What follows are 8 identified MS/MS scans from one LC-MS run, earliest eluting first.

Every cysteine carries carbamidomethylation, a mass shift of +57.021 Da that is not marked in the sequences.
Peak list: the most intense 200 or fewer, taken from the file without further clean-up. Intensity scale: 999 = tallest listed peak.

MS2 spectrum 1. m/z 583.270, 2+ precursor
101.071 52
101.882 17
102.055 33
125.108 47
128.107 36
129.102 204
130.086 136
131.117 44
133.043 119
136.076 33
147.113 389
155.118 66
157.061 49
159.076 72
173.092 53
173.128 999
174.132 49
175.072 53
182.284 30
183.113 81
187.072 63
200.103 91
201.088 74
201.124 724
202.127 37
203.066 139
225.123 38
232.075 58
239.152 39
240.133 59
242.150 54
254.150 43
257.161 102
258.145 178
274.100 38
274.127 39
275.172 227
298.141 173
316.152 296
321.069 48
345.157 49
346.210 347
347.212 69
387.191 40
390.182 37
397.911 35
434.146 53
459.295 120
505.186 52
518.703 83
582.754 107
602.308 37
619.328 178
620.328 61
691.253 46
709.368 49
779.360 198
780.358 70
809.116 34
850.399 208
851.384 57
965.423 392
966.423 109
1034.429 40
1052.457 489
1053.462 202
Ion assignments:
147.113 y1 +K
275.172 y2 +Q
346.210 y3 +A
459.295 y4 +L
619.328 y5 +C
779.360 y6 +C
390.182 y6^2+
850.399 y7 +A
965.423 y8 +D
1052.457 y9 +S
201.124 b2 +IS
316.152 b3 +D
387.191 b4 +A
129.102 y1-18
130.086 y1-17
257.161 y2-18
258.145 y2-17
602.308 y5-17
1034.429 y9-18
183.113 b2-18
298.141 b3-18
173.128 a2
159.076 internal DA-28
175.072 internal SD-28
187.072 internal DA
200.103 internal AQ
203.066 internal SD
232.075 internal AC
321.069 internal CC
101.071 imm Q
133.043 imm C(cam)
174.132 a2 M+1
202.127 b2 M+1
347.212 y3 M+1
620.328 y5 M+1
780.358 y6 M+1
966.423 y8 M+1
1053.462 y9 M+1
ID: ISDACCLAQK
Conf.: high
Lower-ranked matches: none close
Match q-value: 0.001; Protein match: Nuclear pore complex protein Nup98-Nup96 (nup98l.L, A0A8J1MAR3); Protein positions: 1319-1328; Residues whose order the peaks leave open: none

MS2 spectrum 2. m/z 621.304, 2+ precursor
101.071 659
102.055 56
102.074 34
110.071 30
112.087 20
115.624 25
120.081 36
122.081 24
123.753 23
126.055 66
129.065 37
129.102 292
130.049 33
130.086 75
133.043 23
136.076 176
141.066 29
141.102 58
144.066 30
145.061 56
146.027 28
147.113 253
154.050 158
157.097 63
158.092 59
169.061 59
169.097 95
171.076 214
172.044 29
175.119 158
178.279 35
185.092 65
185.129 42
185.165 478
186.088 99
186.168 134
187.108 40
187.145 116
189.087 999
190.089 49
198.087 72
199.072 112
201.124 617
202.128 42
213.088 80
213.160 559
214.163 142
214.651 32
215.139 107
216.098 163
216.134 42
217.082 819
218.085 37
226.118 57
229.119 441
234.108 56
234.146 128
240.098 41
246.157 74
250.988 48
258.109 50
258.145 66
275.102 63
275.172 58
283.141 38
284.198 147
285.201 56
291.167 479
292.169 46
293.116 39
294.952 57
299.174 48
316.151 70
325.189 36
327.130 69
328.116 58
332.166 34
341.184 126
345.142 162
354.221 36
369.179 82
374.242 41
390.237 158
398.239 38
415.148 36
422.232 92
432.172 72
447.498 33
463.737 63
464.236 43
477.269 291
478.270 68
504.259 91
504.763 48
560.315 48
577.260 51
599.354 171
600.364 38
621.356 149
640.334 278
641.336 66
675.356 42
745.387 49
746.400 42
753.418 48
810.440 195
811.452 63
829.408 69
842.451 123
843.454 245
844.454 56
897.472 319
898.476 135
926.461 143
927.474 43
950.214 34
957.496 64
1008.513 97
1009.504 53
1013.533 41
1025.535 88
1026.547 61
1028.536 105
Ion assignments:
147.113 y1 +K
234.146 y2 +S
291.167 y3 +G
390.237 y4 +V
477.269 y5 +S
640.334 y6 +Y
753.418 y7 +L
810.440 y8 +G
897.472 y9 +S
1025.535 y10 +Q
217.082 b2 +SE
345.142 b3 +Q
432.172 b4 +S
129.102 y1-18
130.086 y1-17
216.134 y2-18
1008.513 y10-17
504.259 y10-18^2+
199.072 b2-18
327.130 b3-18
328.116 b3-17
415.148 b4-17
189.087 a2
258.145 internal SGL
101.071 imm Q
102.055 imm E
136.076 imm Y
102.074 imm Q M+1
190.089 a2 M+1
218.085 b2 M+1
292.169 y3 M+1
478.270 y5 M+1
504.763 y10-18^2+ M+1
641.336 y6 M+1
898.476 y9 M+1
1026.547 y10 M+1
ID: SEQSGLYSVGSK
Conf.: high
Lower-ranked matches: none close
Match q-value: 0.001; Residues whose order the peaks leave open: S1-E2

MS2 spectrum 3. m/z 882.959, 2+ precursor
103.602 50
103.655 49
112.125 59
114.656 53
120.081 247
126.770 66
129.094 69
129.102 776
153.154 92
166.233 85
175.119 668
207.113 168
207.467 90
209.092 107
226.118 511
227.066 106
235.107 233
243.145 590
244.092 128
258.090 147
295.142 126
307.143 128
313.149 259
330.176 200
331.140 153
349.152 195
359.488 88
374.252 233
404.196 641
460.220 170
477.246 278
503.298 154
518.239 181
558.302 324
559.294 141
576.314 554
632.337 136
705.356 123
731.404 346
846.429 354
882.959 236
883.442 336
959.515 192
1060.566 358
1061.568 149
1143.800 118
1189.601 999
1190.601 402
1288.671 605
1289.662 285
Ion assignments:
175.119 y1 +R
374.252 y3 +AK
503.298 y4 +E
632.337 y5 +E
731.404 y6 +V
846.429 y7 +D
959.515 y8 +I
1060.566 y9 +T
1189.601 y10 +E
1288.671 y11 +V
235.107 b2 +FS
349.152 b3 +N
477.246 b4 +K
576.314 b5 +V
705.356 b6 +E
331.140 b3-18
460.220 b4-17
558.302 b5-18
207.113 a2
882.959 precursor^2+
243.145 internal NK
330.176 internal SNK
120.081 imm F
1061.568 y9 M+1
1190.601 y10 M+1
ID: FSNKVETIDVEEAKR
Conf.: high
Lower-ranked matches: none close
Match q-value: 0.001; Protein match: DNA replication licensing factor mcm4-B (mcm4-b, P30664); Protein positions: 749-763; Residues whose order the peaks leave open: F1-S2, A13-K14

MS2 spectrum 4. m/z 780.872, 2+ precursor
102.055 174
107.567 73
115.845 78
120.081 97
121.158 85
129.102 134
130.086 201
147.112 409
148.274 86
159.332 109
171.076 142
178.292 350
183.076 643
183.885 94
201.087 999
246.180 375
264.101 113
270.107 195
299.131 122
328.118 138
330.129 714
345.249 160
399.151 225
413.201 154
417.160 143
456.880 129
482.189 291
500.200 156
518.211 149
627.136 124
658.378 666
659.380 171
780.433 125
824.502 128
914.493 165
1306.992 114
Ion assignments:
147.112 y1 +K
246.180 y2 +V
345.249 y3 +V
658.378 y6 +PDT
914.493 y8 +QQ
201.087 b2 +[+42.0106]-SA
330.129 b3 +E
417.160 b4 +S
518.211 b5 +T
129.102 y1-18
130.086 y1-17
183.076 b2-18
399.151 b4-18
500.200 b5-18
102.055 a1
413.201 internal PDTV
659.380 y6 M+1
ID: [+42.0106]-SAESTEQQPDTVVK
Conf.: high
Lower-ranked matches: none close
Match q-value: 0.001; Residues whose order the peaks leave open: S1-A2, P9-T11

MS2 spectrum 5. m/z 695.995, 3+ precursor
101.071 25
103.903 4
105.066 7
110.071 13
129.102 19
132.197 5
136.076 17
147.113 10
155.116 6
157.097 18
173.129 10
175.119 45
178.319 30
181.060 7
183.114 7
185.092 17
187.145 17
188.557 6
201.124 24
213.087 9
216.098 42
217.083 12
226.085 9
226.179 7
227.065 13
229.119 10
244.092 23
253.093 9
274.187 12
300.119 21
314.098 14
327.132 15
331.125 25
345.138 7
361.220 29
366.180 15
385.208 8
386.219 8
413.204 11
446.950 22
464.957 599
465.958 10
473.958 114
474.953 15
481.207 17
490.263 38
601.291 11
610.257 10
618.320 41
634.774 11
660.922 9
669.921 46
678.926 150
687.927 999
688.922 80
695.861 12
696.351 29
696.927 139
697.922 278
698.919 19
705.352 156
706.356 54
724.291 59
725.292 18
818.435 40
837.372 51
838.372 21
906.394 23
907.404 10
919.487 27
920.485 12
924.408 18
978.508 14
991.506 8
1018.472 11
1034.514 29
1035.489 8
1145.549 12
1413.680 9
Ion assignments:
175.119 y1 +R
274.187 y2 +V
361.220 y3 +S
490.263 y4 +E
618.320 y5 +Q
705.352 y6 +S
818.435 y7 +L
919.487 y8 +T
1034.514 y9 +D
229.119 b2 +DL
366.180 b3 +H
481.207 b4 +D
724.291 b6 +EN
837.372 b7 +L
924.408 b8 +S
634.774 b11^2+ +QDT
601.291 y5-17
1145.549 y10-17
906.394 b8-18
201.124 a2
327.132 internal QDT-18
331.125 internal SQD
345.138 internal QDT
101.071 imm Q
110.071 imm H
706.356 y6 M+1
725.292 b6 M+1
838.372 b7 M+1
907.404 b8-18 M+1
920.485 y8 M+1
ID: DLHDENLSQDTLSQESVR
Conf.: high
Lower-ranked matches: none close
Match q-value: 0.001; Protein match: Maternal DNA replication licensing factor mcm3 (mmcm3, P49739); Protein positions: 668-685; Residues whose order the peaks leave open: D1-L2, E5-N6

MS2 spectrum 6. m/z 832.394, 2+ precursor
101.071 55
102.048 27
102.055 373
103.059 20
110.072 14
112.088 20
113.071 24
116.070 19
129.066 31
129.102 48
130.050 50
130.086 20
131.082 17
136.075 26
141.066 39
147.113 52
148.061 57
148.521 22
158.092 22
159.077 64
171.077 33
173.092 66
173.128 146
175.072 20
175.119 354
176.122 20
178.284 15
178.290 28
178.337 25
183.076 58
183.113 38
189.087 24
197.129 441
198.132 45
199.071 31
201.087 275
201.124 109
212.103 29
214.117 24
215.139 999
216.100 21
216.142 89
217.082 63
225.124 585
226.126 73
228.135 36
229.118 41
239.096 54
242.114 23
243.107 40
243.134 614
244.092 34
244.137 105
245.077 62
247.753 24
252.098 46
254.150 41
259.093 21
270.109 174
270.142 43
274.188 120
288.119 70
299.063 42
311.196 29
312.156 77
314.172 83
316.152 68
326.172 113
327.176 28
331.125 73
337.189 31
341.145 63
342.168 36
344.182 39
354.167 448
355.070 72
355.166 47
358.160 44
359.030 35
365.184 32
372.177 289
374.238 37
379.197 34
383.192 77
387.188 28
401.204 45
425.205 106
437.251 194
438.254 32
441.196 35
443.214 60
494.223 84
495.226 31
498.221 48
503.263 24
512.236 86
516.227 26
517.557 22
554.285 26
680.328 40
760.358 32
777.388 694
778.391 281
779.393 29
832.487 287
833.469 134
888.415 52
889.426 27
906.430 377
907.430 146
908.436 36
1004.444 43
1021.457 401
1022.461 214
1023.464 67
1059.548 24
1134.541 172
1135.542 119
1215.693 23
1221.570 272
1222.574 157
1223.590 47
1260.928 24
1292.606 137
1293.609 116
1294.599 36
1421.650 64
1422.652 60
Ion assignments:
175.119 y1 +R
274.188 y2 +V
437.251 y3 +Y
680.328 y5 +NE
777.388 y6 +P
906.430 y7 +E
1021.457 y8 +D
1134.541 y9 +L
1221.570 y10 +S
1292.606 y11 +A
1421.650 y12 +E
243.134 b2 +EL
372.177 b3 +E
443.214 b4 +A
158.092 y1-17
760.358 y6-17
888.415 y7-18
1004.444 y8-17
225.124 b2-18
354.167 b3-18
425.205 b4-18
512.236 b5-18
102.055 a1
215.139 a2
344.182 a3
131.082 internal AS-28
141.066 internal AS-18
159.077 internal AS
173.092 internal EA-28
173.128 internal SL-28
183.076 internal EA-18
183.113 internal SL-18
201.087 internal EA
201.124 internal SL
212.103 internal PN
216.100 internal NE-28
217.082 internal DE-28
229.118 internal LD
244.092 internal NE
245.077 internal DE
270.109 internal EAS-18
288.119 internal EAS
314.172 internal LEA
316.152 internal SLD
341.145 internal EPN
358.160 internal LDE
387.188 internal ASLD
401.204 internal LEAS
112.088 imm R-17
136.075 imm Y
103.059 a1 M+1
176.122 y1 M+1
216.142 a2 M+1
226.126 b2-18 M+1
244.137 b2 M+1
438.254 y3 M+1
778.391 y6 M+1
779.393 y6 M+2
889.426 y7-18 M+1
907.430 y7 M+1
908.436 y7 M+2
1022.461 y8 M+1
1023.464 y8 M+2
1135.542 y9 M+1
1222.574 y10 M+1
1293.609 y11 M+1
1422.652 y12 M+1
ID: ELEASLDEPNEYVR
Conf.: high
Lower-ranked matches: none close
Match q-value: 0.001; Residues whose order the peaks leave open: E1-L2, N10-E11

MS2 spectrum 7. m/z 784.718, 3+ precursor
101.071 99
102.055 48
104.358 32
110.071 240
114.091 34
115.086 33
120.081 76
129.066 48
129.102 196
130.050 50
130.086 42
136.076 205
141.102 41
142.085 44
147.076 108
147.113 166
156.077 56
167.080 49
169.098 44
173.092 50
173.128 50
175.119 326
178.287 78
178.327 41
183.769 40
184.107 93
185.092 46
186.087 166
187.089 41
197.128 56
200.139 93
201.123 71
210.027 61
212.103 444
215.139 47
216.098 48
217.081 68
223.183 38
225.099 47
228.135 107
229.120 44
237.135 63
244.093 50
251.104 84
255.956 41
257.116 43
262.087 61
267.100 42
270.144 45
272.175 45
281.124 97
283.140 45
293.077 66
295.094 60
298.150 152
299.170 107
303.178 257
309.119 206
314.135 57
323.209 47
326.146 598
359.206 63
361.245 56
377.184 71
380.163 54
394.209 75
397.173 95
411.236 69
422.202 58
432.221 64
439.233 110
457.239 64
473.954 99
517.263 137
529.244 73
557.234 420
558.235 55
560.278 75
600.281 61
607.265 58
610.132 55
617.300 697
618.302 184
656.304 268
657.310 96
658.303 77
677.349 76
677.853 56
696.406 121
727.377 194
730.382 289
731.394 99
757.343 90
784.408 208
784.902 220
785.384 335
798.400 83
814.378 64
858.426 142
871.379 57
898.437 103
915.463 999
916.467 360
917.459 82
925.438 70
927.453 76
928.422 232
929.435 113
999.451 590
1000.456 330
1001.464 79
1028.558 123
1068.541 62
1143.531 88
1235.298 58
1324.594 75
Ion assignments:
175.119 y1 +R
303.178 y2 +Q
432.221 y3 +E
560.278 y4 +Q
617.300 y5 +G
730.382 y6 +L
915.463 y8 +GQ
1028.558 y9 +I
677.349 y12^2+ +PNN
798.400 y16^2+
142.085 b1 +[+42.0106]-V
257.116 b2 +D
557.234 b4 +YH
656.304 b5 +V
757.343 b6 +T
814.378 b7 +G
871.379 b8 +G
928.422 b9 +G
999.451 b10 +A
1324.594 b13 +PNN
600.281 y5-17
898.437 y8-17
114.091 a1
229.120 a2
529.244 a4
129.066 internal GA
141.102 internal AP-28
169.098 internal AP
173.128 internal VT-28
184.107 internal PN-28
186.087 internal GQ
200.139 internal NI-28
201.123 internal VT
212.103 internal PN
216.098 internal TGG
228.135 internal NI
237.135 internal HV
283.140 internal APN
299.170 internal IGQ
326.146 internal PNN
439.233 internal PNNI
101.071 imm Q
102.055 imm E
110.071 imm H
136.076 imm Y
187.089 internal GQ M+1
558.235 b4 M+1
618.302 y5 M+1
657.310 b5 M+1
677.853 y12^2+ M+1
916.467 y8 M+1
1000.456 b10 M+1
1001.464 b10 M+2
ID: [+42.0106]-VDYHVTGGGAPNNIGQLGQEQR
Conf.: high
Lower-ranked matches: none close
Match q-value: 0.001; Residues whose order the peaks leave open: Y3-H4, P11-N13, G15-Q16

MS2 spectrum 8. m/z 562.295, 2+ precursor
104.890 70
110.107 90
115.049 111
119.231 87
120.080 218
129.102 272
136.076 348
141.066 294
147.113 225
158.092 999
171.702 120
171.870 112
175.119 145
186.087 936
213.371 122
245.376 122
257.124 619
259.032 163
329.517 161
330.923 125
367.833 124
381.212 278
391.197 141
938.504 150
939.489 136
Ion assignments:
147.113 y1 +K
381.212 y3 +FS
938.504 y8
186.087 b2 +NA
257.124 b3 +A
129.102 y1-18
158.092 a2
120.080 imm F
ID: NAAIMEIFSK
Conf.: fairly high
Lower-ranked matches: none close
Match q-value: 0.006; Residues whose order the peaks leave open: N1-A2, I4-I7, F8-S9

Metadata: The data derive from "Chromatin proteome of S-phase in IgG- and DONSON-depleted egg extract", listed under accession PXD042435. Organism of origin: Xenopus laevis. Conditions of this sample: material: egg extract replicating chromatin; fraction: band 06. Cleavage enzyme: trypsin. Which instrument? Orbitrap Fusion Lumos.